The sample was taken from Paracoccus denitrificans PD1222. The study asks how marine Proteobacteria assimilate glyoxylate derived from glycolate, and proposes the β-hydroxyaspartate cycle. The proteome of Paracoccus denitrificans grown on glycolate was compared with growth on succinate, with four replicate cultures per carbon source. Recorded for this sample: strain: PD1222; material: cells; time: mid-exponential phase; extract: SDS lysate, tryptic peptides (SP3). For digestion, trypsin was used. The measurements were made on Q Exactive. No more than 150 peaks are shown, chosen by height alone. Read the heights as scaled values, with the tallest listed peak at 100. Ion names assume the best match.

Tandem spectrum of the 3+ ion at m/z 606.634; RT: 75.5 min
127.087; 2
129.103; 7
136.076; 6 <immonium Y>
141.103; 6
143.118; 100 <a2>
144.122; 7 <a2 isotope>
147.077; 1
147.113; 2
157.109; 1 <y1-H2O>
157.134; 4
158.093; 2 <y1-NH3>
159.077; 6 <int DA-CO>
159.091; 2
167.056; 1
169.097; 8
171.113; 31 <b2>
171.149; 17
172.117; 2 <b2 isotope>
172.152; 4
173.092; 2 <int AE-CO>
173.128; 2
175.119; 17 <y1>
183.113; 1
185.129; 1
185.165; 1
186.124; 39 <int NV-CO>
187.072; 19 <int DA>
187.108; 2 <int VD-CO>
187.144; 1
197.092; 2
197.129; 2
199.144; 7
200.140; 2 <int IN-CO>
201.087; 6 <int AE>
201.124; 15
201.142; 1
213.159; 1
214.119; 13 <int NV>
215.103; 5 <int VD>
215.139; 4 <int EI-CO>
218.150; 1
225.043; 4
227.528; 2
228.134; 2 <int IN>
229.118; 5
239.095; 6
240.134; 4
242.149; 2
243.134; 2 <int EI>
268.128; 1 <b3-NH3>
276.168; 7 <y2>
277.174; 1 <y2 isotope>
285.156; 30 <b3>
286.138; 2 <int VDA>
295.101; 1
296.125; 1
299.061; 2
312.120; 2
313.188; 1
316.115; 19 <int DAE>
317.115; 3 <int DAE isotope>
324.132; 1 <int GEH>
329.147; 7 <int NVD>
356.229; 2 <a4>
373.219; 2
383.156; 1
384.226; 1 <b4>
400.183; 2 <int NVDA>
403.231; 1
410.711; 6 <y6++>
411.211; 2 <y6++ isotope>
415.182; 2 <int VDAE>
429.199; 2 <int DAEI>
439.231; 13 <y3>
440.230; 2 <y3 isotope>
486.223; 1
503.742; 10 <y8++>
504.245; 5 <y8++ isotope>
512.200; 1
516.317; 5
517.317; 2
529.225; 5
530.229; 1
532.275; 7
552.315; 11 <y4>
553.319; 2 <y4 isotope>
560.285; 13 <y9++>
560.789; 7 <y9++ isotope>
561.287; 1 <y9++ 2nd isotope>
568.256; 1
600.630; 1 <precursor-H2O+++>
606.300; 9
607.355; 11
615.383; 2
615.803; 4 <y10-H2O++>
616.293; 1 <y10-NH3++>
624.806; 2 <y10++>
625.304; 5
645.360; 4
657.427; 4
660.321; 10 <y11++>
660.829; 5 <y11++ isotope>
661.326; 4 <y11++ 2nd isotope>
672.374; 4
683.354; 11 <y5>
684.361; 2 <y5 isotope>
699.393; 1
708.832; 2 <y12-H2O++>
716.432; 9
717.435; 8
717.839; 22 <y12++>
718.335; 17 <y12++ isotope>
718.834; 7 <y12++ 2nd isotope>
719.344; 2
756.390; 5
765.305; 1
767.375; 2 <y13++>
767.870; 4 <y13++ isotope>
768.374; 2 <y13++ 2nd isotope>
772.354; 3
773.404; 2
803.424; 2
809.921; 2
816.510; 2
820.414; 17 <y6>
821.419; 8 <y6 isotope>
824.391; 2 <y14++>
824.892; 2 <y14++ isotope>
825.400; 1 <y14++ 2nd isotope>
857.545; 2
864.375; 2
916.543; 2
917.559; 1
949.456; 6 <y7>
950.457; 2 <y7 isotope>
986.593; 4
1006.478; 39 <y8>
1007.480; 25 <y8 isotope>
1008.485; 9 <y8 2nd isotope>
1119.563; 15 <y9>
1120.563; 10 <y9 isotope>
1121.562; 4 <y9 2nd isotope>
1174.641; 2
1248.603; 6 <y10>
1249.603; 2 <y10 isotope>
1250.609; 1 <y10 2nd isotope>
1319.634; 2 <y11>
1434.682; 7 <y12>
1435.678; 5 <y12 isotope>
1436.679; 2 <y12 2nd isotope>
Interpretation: GINVDAEIGEHMLYTR
Probability correct: 0.99
Modified residues: none; Elemental formula: C78H124N22O26S; Explained intensity: 75%; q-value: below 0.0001; Source protein: D-3-phosphoglycerate dehydrogenase (Pden_0814, A1B082); Taxon: Paracoccus denitrificans; Measured neutral mass: 1816.880 Da